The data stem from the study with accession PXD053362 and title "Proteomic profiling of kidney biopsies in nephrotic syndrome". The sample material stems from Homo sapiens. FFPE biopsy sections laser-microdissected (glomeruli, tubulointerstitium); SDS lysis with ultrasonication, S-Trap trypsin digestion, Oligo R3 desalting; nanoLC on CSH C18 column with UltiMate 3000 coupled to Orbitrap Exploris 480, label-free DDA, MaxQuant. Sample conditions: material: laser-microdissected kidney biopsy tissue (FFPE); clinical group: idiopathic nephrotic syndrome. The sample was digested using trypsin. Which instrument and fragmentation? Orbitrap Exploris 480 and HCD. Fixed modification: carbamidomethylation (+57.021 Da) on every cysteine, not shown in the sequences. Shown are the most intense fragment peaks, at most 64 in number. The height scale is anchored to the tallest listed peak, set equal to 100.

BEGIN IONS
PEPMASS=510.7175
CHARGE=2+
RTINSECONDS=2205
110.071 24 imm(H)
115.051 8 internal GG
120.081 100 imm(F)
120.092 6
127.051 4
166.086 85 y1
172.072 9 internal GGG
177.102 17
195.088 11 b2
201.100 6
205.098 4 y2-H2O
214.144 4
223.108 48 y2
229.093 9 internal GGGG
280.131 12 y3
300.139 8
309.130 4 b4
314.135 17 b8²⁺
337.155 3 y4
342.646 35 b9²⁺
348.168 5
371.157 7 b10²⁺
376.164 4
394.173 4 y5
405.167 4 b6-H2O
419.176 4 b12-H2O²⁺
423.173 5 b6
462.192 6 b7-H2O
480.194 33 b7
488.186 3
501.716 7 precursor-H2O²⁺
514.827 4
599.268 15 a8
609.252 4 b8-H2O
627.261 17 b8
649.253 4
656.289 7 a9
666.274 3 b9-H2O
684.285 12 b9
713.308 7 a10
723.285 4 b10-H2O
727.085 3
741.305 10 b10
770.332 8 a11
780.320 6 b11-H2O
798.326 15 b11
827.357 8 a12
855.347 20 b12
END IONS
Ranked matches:
1) HGGGGGGFGGGGF (99%)
Modifications: none; Elemental formula: C44H57N15O14; Calculated mass: 1019.4209 Da; Error: -0.5 ppm; Explained intensity: 90%; Bond coverage: 9 of 12; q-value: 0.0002; Organism: Homo sapiens; Precursor neutral mass: 1019.420 Da; Order not fixed by the main ion series: H1-G2